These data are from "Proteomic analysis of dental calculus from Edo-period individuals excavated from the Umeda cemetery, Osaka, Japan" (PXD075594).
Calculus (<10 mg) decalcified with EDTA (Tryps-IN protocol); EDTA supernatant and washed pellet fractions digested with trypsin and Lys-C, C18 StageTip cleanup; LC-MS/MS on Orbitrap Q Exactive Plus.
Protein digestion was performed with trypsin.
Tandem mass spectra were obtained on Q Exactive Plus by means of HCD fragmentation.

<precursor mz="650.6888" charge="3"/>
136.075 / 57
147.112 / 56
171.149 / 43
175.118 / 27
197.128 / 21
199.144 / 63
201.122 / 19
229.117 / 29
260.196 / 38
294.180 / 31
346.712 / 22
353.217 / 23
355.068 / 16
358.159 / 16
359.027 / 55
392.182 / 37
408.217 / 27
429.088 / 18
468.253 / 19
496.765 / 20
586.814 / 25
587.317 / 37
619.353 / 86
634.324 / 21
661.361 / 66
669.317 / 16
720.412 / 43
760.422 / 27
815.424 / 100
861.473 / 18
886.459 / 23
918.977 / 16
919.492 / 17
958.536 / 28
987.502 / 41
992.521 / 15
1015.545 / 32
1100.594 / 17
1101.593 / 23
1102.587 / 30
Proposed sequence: IAERLHQSGPTVSQTVAR (99%)
Modifications: none; Calculated monoisotopic mass: 1949.0443 Da; Intensity explained: 28%; Backbone bonds with an ion: 9 of 17; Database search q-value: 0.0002
Assignments:
mz,ion
661.361,y(6)
720.412,b(6)
1015.545,y(10)
1102.587,y(11)
958.536,y(9)
760.422,y(7)
175.118,y(1)
586.814,b(11)-18^2
496.765,b(9)^2
468.253,b(8)^2
861.473,y(8)
918.977,y(17)^2
992.521,b(9)